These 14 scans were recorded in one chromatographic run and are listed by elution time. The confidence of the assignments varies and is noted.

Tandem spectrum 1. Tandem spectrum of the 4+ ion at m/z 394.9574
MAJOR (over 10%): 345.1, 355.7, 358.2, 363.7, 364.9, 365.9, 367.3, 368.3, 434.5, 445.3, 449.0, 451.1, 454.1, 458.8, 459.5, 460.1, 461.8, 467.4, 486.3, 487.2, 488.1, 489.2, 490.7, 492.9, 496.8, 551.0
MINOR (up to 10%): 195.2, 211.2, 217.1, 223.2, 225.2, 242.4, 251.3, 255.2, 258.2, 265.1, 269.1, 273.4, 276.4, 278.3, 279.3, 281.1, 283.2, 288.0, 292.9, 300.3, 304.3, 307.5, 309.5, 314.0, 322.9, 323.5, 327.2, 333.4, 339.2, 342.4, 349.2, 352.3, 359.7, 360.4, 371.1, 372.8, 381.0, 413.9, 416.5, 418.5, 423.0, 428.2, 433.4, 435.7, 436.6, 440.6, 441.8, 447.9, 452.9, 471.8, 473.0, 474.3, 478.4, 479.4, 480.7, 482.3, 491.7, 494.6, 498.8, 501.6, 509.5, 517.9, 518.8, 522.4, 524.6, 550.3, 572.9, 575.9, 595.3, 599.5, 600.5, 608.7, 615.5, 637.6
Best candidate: TEASPSSAAVSSLIEK
Chance of being right: 90%
Runners-up: none
Fragment matches: y9²⁺ (459.5), b5 (486.3), b5 M+1 (487.2)

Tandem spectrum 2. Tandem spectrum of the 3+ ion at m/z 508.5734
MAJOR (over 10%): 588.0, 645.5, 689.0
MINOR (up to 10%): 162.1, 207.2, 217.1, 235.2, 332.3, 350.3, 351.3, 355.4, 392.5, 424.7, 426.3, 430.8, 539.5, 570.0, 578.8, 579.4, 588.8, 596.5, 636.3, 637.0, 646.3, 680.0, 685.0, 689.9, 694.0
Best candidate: FSDPSGSSYVAAAHK
Chance of being right: 99%
Runners-up: none
Fragment matches: y6 (596.5), y11²⁺ (539.5), y12²⁺ +P (588.0), y13²⁺ +D (645.5), y13³⁺ (430.8), y14²⁺ +S (689.0), b2 +FS (235.2), b3 +D (350.3), b3-H2O (332.3), a2 (207.2), b3 M+1 (351.3)

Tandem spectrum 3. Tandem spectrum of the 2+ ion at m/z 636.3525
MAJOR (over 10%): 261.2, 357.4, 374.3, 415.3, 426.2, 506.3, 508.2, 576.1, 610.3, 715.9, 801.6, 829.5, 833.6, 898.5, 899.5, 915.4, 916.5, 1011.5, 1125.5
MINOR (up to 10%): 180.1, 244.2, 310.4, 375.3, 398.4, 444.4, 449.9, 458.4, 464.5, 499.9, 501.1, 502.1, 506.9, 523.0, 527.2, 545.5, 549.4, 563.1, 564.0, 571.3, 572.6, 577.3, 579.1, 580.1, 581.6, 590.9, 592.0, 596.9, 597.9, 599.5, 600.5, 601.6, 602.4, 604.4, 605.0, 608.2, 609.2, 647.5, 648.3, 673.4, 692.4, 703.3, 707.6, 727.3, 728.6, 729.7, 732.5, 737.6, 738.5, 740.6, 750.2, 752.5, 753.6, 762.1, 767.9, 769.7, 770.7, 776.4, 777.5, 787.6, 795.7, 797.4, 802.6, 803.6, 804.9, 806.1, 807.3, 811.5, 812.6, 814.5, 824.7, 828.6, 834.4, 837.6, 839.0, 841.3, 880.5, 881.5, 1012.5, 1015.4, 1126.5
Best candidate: IM[Oxidation]IPQKTSPLQ
Chance of being right: 99%
Runners-up: none
Fragment matches: y3 +PLQ (357.4), y4 +S (444.4), y5 +T (545.5), y6 +K (673.4), y7 +Q (801.6), y8 +P (898.5), y9 +I (1011.5), y9²⁺ (506.3), b2 +IM[Oxidation] (261.2), b3 +I (374.3), b5 +PQ (599.5), b6 +K (727.3), b7 +T (828.6), b8 +S (915.4), b8²⁺ (458.4), b10 +PL (1125.5), y4-H2O (426.2), y8-H2O (880.5), y8-NH3 (881.5), b7-NH3 (811.5), b3 M+1 (375.3), y7 M+1 (802.6), y8 M+1 (899.5), b8 M+1 (916.5), b10 M+1 (1126.5)

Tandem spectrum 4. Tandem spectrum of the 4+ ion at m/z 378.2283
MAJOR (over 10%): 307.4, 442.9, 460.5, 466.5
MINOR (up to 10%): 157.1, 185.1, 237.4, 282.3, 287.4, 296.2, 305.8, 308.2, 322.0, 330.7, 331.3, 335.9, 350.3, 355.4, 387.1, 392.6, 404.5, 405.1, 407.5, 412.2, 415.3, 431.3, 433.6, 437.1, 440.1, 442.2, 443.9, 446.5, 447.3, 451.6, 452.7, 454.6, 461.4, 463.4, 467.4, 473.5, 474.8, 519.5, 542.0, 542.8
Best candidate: LADKYPIVHIGKR
Chance of being right: 99%
Runners-up: none
Fragment matches: y4 (473.5), y6²⁺ +VH (355.4), y8²⁺ +PI (460.5), y8³⁺ (307.4), y9²⁺ +Y (542.0), y11³⁺ +DK (442.9), y12³⁺ +A (466.5), b2 +LA (185.1), b5²⁺ +DKY (296.2), b9²⁺ (519.5), b3-H2O (282.3)

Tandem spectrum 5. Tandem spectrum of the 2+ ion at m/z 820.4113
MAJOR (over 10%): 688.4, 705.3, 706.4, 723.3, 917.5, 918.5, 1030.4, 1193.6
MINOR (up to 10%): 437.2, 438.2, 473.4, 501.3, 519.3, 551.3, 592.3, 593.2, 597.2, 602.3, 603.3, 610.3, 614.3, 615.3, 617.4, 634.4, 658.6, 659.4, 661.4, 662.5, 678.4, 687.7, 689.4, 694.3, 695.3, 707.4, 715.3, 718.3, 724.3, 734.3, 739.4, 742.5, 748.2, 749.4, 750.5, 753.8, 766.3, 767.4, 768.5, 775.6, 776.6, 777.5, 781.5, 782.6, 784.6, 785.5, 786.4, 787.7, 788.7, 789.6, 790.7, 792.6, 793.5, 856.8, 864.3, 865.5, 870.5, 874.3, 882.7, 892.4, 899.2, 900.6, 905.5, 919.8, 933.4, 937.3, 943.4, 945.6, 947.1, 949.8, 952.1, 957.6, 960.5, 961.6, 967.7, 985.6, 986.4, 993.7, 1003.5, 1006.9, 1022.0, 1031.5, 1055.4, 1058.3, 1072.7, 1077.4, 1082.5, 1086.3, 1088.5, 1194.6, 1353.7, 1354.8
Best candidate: ATNC[Carbamidomethyl]YLPAFENVLK
Chance of being right: 99%
Runners-up: none
Fragment matches: y5 (602.3), y6 +F (749.4), y8 +PA (917.5), y9 +L (1030.4), y10 +Y (1193.6), y11 +C[Carbamidomethyl] (1353.7), b6 (723.3), b5-H2O (592.3), b5-NH3 (593.2), b6-H2O (705.3), b6-NH3 (706.4), a6 (695.3), y5 M+1 (603.3), b6-NH3 M+1 (707.4), b6 M+1 (724.3), y6 M+1 (750.5), y8 M+1 (918.5), y9 M+1 (1031.5), y10 M+1 (1194.6), y11 M+1 (1354.8)

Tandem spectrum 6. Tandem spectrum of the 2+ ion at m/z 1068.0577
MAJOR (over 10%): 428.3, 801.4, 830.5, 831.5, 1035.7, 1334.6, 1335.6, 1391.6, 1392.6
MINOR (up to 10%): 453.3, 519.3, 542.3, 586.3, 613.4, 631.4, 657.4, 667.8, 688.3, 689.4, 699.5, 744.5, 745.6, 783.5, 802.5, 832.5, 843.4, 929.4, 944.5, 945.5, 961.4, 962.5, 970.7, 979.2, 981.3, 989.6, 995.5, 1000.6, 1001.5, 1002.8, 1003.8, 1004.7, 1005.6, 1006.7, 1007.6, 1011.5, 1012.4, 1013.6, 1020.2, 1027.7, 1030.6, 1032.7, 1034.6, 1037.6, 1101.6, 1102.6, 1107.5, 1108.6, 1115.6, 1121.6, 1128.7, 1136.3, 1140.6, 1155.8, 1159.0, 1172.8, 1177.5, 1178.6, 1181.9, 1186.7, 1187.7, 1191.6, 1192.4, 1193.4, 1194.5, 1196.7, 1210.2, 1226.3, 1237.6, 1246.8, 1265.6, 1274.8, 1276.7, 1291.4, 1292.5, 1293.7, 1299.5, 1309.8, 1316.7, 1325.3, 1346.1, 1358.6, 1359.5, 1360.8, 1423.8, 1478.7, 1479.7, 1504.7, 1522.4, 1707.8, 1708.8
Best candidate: ALFLDALGPPPVTGEGGDPGVR
Chance of being right: 90%
Runners-up: none
Fragment matches: y4 (428.3), y7 +GGD (657.4), y9 +GE (843.4), y10 +T (944.5), y12 +PV (1140.6), y13 +P (1237.6), y14 +P (1334.6), y15 +G (1391.6), y16 +L (1504.7), b6 (631.4), b7 +L (744.5), b8 +G (801.4), b10 +PP (995.5), b12 +PV (1191.6), b15 +TGE (1478.7), b18 +GGD (1707.8), y14-H2O (1316.7), b5-H2O (542.3), b6-H2O (613.4), b8-H2O (783.5), b7 M+1 (745.6), b8 M+1 (802.5), y10 M+1 (945.5), y14 M+1 (1335.6), y15 M+1 (1392.6), b15 M+1 (1479.7), b18 M+1 (1708.8)

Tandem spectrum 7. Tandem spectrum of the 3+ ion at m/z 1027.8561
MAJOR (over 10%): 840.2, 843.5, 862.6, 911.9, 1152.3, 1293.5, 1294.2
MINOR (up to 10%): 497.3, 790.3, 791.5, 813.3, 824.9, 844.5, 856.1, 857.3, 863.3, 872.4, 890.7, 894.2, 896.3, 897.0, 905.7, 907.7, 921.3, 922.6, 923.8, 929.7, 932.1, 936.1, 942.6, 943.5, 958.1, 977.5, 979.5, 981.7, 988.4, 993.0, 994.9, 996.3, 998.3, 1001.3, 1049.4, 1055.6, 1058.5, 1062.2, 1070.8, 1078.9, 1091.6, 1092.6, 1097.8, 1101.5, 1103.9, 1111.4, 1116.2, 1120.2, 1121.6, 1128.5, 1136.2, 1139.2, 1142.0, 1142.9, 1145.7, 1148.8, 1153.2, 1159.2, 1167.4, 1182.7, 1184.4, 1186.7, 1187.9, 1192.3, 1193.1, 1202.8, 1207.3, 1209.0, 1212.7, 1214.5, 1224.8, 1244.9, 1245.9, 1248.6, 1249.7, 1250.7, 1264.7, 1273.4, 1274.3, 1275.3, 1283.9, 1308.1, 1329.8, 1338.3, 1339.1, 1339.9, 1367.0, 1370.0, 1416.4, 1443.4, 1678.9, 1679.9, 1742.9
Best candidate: SYVM[Oxidation]PNAPVDEAIPLEHFLVPIESIER
Chance of being right: 99%
Runners-up: none
Fragment matches: y7 (843.5), y8 +V (942.6), y9 +L (1055.6), y10 +F (1202.8), y14 (1678.9), y14²⁺ (840.2), y17²⁺ +EAI (996.3), y20²⁺ +PVD (1152.3), y21²⁺ +A (1187.9), y23²⁺ +PN (1293.5), y23³⁺ (862.6), y24³⁺ +M[Oxidation] (911.9), y25²⁺ +V (1416.4), b4 (497.3), b16 (1742.9), y7 M+1 (844.5), y8 M+1 (943.5)

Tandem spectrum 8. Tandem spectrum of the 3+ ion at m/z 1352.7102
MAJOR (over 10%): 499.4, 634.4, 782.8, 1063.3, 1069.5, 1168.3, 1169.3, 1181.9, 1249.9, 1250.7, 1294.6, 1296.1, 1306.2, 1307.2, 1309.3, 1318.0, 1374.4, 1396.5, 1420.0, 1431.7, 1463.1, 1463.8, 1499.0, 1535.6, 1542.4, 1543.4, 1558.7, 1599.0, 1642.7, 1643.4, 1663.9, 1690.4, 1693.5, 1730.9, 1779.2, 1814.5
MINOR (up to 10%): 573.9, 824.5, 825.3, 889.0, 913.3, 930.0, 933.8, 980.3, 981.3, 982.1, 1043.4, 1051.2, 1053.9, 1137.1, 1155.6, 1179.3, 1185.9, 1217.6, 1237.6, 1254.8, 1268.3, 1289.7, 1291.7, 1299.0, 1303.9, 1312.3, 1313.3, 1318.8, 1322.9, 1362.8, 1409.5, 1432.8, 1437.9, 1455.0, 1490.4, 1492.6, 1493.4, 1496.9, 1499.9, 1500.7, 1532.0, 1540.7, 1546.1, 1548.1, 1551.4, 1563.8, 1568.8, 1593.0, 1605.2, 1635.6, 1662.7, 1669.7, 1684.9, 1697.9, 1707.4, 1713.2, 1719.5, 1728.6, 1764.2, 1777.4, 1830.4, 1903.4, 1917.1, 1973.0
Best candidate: NWQTAATSLSASNLIYPIFVTDVPDDKQPIASLPGVAR
Chance of being right: 99%
Runners-up: none
Fragment matches: y5 (499.4), y15 (1563.8), y16 +V (1662.7), y20²⁺ (1063.3), y22²⁺ +PI (1168.3), y23²⁺ +Y (1249.9), y24²⁺ +I (1306.2), y25²⁺ +L (1362.8), y26²⁺ +N (1420.0), y27²⁺ +S (1463.1), y28²⁺ +A (1499.0), y29²⁺ +S (1542.4), y30²⁺ +L (1599.0), y31²⁺ +S (1642.7), y33²⁺ +AT (1728.6), y34²⁺ +A (1764.2), y35²⁺ +T (1814.5), b15 (1558.7), b24²⁺ (1296.1), b33²⁺ (1779.2), b10-NH3 (1043.4), b15-H2O (1540.7), y10 or y19-H2O²⁺ (980.3)

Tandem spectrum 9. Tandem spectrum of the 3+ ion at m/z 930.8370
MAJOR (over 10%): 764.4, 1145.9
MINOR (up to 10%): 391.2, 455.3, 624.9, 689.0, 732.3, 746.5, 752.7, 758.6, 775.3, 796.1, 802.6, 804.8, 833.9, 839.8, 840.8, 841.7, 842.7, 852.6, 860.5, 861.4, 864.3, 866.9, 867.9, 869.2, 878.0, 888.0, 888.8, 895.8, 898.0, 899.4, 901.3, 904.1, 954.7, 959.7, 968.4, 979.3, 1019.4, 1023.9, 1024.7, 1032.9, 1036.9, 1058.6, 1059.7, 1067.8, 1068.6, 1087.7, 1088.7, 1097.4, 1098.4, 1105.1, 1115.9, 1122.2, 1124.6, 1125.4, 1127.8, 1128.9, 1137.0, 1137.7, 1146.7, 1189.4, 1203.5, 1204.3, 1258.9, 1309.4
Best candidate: EAGQDPEEVVEVFLQALRAPRPALR
Chance of being right: 90%
Runners-up: none
Fragment matches: y14²⁺ (804.8), y15²⁺ +E (869.2), y17²⁺ +VV (968.4), y19²⁺ +EE (1097.4), y20²⁺ +P (1145.9), y20³⁺ (764.4), y21²⁺ +D (1203.5), y21³⁺ (802.6), y23³⁺ +GQ (864.3), y24³⁺ +A (888.0)

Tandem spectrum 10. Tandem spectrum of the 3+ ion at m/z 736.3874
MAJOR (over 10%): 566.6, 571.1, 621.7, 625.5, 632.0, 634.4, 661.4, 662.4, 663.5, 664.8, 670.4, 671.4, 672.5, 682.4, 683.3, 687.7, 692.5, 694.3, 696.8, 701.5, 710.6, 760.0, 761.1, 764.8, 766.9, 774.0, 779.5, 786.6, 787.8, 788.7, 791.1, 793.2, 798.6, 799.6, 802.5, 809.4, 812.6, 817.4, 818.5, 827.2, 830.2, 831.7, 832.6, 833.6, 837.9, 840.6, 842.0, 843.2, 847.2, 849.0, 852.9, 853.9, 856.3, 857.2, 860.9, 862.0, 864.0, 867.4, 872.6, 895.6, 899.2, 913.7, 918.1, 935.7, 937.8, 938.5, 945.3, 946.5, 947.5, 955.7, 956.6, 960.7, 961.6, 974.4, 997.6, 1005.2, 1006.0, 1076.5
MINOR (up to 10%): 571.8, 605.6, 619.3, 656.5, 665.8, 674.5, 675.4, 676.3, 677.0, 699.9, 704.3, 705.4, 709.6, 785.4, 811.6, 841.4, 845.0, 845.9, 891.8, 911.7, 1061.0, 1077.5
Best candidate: YGLYHSLLEWFHPLYLR
Chance of being right: 99%
Runners-up: none
Fragment matches: y5 (661.4), y6 +H (798.6), y12²⁺ (787.8), y13²⁺ +H (856.3), y16³⁺ +GLY (682.4), b5 (634.4), b9 (1076.5), b10²⁺ +W (632.0), b12²⁺ +FH (774.0), b15²⁺ +PLY (960.7), y5 M+1 (662.4), b9 M+1 (1077.5)

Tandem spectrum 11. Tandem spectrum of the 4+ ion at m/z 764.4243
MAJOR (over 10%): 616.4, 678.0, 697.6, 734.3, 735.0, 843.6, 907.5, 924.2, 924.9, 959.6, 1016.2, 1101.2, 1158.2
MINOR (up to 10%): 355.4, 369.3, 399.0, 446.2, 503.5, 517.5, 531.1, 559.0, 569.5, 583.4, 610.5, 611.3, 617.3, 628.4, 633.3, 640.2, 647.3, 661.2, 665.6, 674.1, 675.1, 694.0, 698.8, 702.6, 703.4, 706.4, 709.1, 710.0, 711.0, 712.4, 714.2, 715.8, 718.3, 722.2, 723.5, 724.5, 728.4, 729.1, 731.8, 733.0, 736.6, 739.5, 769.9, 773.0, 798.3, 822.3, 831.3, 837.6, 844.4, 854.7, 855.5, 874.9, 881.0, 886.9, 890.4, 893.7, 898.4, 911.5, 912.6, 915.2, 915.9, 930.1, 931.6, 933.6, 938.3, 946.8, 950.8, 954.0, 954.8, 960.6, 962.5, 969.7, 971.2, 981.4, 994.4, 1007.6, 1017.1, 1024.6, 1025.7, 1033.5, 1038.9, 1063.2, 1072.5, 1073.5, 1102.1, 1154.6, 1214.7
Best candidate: IGLNETLLGIIAPFWLKDTYVNTIGHR
Chance of being right: 99%
Runners-up: none
Fragment matches: y3 +GHR (369.3), y5 +TI (583.4), y6 +N (697.6), y8 +YV (959.6), y15²⁺ (924.2), y15³⁺ (616.4), y17²⁺ +IA (1016.2), y17³⁺ (678.0), y19²⁺ +GI (1101.2), y22³⁺ +TLL (843.6), y24³⁺ +NE (924.9), y26³⁺ +GL (981.4), b6 (628.4), b9 +LLG (911.5), b10 +I (1024.6), y15-H2O²⁺ (915.2), b7-H2O (723.5), b17-H2O²⁺ (931.6), y6 M+1 (698.8), b9 M+1 (912.6), y8 M+1 (960.6), b10 M+1 (1025.7)

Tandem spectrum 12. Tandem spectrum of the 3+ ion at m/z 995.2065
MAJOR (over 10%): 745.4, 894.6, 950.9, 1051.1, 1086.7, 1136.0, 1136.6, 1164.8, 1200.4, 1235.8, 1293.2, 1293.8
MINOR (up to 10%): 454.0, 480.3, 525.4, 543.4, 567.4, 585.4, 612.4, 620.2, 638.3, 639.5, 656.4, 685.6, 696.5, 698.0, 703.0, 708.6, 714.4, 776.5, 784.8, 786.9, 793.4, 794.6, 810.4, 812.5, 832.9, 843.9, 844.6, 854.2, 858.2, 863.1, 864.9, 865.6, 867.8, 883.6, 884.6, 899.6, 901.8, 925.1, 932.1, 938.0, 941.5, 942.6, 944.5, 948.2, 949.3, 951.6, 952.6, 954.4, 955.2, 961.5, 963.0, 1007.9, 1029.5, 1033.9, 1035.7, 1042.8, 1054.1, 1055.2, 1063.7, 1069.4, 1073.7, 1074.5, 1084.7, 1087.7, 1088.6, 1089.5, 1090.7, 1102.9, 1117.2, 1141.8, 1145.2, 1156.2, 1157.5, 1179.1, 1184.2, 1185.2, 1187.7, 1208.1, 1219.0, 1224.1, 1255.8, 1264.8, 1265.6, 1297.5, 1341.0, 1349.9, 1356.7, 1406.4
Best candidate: MSIGPVGAQPLLM[Oxidation]VPRRPGYGTM[Oxidation]GKPIK
Chance of being right: 85%
Runners-up: none
Fragment matches: y20²⁺ (1136.6), y22²⁺ +GA (1200.4), b13-H2O (1293.8), b15-H2O²⁺ (745.4), y11 or b12 (1164.8)

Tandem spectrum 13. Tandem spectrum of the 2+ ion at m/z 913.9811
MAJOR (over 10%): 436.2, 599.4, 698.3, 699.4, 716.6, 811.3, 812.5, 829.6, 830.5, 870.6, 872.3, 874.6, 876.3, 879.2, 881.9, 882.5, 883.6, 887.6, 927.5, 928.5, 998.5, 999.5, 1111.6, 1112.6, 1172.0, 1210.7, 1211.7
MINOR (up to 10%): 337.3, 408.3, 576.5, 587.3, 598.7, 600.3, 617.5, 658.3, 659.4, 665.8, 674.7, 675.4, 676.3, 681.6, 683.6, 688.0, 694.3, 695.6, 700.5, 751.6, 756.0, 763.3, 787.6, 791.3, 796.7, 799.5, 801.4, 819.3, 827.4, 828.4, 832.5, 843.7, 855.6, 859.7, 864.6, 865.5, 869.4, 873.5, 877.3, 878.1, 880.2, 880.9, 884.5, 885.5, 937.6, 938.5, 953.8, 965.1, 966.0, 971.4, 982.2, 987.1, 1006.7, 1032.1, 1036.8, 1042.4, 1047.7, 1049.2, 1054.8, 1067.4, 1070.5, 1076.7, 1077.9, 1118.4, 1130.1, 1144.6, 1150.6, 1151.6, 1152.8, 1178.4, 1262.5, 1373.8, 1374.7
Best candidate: NM[Oxidation]AKDVHDALVEIISR
Chance of being right: 70%
Runners-up: none
Fragment matches: y5 (617.5), y6 +V (716.6), y7 +L (829.6), b5 (576.5), b6 +V (675.4), b8 +HD (927.5), b9 +A (998.5), b10 +L (1111.6), b11 +V (1210.7), y5-H2O (599.4), b8 M+1 (928.5), b9 M+1 (999.5), b10 M+1 (1112.6), b11 M+1 (1211.7)

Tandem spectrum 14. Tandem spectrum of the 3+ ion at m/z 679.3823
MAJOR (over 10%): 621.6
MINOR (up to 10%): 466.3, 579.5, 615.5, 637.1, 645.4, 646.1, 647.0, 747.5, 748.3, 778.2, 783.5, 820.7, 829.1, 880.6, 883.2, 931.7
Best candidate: SSPPIPLAKVDAIAETDLAK
Chance of being right: 90%
Runners-up: none
Fragment matches: y15²⁺ (778.2), y17²⁺ +PI (883.2), y18³⁺ +P (621.6)

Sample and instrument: Source species: Bos taurus. The sample: material: granulosa cells; setting: small antral follicles 3-6 mm; extract: SDS-PAGE 10 bands, in-gel trypsin digest. Proteins were subjected to digestion with trypsin. MS instrument: LTQ Orbitrap Velos. Fragment masses are of low resolution, good to about 0.5 m/z.